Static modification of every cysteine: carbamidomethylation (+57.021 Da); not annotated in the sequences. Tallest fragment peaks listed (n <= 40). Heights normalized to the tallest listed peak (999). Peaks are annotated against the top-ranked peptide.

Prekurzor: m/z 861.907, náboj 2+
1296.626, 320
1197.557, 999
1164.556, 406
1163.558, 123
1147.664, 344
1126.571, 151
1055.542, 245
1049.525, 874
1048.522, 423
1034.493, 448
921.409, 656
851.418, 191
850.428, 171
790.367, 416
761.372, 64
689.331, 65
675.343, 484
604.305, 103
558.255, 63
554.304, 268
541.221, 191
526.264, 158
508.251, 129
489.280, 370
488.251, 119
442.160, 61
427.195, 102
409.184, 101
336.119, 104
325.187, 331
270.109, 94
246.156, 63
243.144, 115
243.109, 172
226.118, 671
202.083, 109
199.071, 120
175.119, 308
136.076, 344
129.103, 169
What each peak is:
| m/z | ion |
|---|---|
| 175.119 | y1+ |
| 489.280 | y5+ |
| 604.305 | y6+ |
| 675.343 | y7+ |
| 790.367 | y8+ |
| 921.409 | y9+ |
| 1034.493 | y10+ |
| 1197.557 | y11+ |
| 1296.626 | y12+ |
| 761.372 | y14++ |
| 202.083 | b3+ |
| 427.195 | b5+ |
| 526.264 | b6+ |
| 689.331 | b7+ |
| 409.184 | b5-H2O+ |
| 508.251 | b6-H2O+ |
| 226.118 | internal PQ |
| 325.187 | internal PQV |
| 488.251 | internal PQVY |
| 136.076 | Y immonium |
Hits: {"GGSPQVYIMN[Deamidated]ADGTGVR": 0.99}
Elemental formula: C72H115N21O26S; Theoretical neutral mass: 1721.8043 Da; Intensity explained: 59%; Bonds covered: 10 of 16; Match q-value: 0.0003; Residues the ladder does not order: G1-S3, P4-Q5, G13-V16

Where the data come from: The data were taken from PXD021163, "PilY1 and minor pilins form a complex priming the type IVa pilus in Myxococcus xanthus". The sample material stems from Myxococcus xanthus DK 1622. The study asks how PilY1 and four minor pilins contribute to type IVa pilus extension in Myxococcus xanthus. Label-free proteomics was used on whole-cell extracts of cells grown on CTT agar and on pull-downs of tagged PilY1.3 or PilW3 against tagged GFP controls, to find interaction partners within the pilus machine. The proteins underwent trypsin digestion. Spectra from Q Exactive.